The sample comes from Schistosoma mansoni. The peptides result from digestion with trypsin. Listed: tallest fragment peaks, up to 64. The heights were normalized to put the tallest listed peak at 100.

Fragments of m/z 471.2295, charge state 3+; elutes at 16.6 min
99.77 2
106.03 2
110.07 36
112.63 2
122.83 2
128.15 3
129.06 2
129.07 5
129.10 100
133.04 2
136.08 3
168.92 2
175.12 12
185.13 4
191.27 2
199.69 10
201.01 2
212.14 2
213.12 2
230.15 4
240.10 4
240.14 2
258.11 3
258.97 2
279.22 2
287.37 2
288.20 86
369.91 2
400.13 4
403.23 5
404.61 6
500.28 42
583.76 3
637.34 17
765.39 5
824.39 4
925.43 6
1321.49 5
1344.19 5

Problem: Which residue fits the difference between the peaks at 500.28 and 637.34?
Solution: The residue mass of histidine (H) is 137.06, which matches the gap of 137.06.

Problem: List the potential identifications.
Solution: TKEQC[+57.0215]QHPDLR (confidence 0.98)

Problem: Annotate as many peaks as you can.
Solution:
H immonium	110.07
C(cam) immonium	133.04
y1+	175.12
b2-H2O+	212.14
b2-NH3+	213.12
b2+	230.15
internal EQ-H2O	240.10
internal EQ	258.11
y2+	288.20
y3+	403.23
y4+	500.28
y5+	637.34
y6+	765.39
y7+	925.43

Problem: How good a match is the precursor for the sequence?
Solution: The deviation from the calculated m/z of 471.2297 is -0.5 ppm.

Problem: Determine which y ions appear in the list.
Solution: y1, y2, y3, y4, y5, y6 and y7.

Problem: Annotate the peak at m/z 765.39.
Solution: m/z: 765.39 | Ion: y6+ | Description: the last 6 residues (QHPDLR), charge 1+